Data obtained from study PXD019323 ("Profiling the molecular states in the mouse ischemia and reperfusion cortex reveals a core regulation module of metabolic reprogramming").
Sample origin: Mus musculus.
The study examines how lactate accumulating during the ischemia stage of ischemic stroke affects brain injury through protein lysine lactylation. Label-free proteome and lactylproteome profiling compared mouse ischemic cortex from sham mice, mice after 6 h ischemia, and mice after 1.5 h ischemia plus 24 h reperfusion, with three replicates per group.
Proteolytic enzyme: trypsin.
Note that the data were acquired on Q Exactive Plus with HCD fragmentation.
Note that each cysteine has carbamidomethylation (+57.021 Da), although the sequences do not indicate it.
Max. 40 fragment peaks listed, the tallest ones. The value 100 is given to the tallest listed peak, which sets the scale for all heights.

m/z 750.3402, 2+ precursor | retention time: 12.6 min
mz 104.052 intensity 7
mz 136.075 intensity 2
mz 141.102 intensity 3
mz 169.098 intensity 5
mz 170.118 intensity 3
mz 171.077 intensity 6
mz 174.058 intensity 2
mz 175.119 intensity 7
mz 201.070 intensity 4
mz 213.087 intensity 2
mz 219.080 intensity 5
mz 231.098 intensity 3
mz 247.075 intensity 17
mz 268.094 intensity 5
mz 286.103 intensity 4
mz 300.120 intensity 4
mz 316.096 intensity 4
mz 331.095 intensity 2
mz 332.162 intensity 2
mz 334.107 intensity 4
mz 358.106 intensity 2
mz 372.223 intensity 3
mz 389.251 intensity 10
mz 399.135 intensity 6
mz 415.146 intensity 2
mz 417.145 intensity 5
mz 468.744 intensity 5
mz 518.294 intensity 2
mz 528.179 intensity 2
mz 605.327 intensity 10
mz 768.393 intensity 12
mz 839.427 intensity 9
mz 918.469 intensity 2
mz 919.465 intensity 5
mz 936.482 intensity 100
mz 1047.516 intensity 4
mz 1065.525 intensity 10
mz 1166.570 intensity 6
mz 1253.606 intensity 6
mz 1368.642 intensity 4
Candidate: MDSTEPAYSEK[+86.0368]R (probable)
Formula: C62H98N16O25S
Calculated monoisotopic mass: 1498.6610 Da
Intensity explained: 84%
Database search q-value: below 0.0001
From protein: Elongation factor 1-alpha 2 (Eef1a2, P62631)
Location: 155-166
Taxon: Mus musculus
Order taken from the database: none
Ion assignments: Imm-M at 104.052 | Imm-Y at 136.075 | PA-CO internal at 141.102 | PA internal at 169.098 | y1 at 175.119 | TE-H2O internal at 213.087 | a2 at 219.080 | TE internal at 231.098 | b2 at 247.075 | b3-H2O at 316.096 | PAY internal at 332.162 | b3 at 334.107 | y2-NH3 at 372.223 | y2 at 389.251 | b4-H2O at 417.145 | y7(2+) at 468.744 | y3 at 518.294 | y4 at 605.327 | y5 at 768.393 | y6 at 839.427 | y7-H2O at 918.469 | y7 at 936.482 | y8-H2O at 1047.516 | y8 at 1065.525 | y9 at 1166.570 | y10 at 1253.606 | y11 at 1368.642